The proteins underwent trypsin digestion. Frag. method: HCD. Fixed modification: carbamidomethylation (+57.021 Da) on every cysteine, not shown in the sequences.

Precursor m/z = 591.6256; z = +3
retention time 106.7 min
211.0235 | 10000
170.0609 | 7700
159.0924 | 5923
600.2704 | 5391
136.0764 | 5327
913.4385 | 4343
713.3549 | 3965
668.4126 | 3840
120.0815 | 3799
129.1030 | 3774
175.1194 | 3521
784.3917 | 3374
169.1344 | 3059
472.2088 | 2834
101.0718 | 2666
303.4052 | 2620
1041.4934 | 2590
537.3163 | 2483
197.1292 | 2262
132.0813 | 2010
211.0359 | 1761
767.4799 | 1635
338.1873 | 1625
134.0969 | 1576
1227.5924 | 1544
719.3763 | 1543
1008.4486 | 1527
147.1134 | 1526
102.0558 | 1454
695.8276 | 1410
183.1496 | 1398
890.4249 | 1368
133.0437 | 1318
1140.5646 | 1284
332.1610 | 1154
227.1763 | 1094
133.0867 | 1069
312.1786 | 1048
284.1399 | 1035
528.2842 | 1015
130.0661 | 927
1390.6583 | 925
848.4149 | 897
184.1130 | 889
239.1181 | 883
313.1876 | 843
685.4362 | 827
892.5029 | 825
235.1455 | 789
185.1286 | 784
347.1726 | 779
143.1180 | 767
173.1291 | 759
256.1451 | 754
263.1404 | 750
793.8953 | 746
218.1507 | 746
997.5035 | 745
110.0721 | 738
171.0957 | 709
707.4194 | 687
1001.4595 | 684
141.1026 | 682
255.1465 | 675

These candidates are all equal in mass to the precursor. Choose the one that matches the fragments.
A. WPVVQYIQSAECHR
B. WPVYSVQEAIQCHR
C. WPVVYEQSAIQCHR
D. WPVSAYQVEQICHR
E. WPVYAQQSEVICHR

Option B. Matched b and y ions stand at 7 for A, 14 for B, 10 for C, 8 for D and 8 for E.

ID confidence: 99%
Assignments:
101.0718 Q immonium
102.0558 E immonium
110.0721 H immonium
133.0437 C(cam) immonium
136.0764 Y immonium
159.0924 W immonium
175.1194 y1
256.1451 a2
284.1399 b2
312.1786 y2
313.1876 internal-AIQ
472.2088 y3
600.2704 y4
695.8276 y11++
713.3549 y5
784.3917 y6
793.8953 y13++
913.4385 y7
1041.4934 y8
1140.5646 y9
1227.5924 y10
1390.6583 y11
Another precursor seems to contribute: GLREVLVCEGPEAFAK (3+), giving y1 147.1134, y2 218.1507, b6 668.4126, y7 719.3763, b7 767.4799, y8 848.4149, y9 1008.4486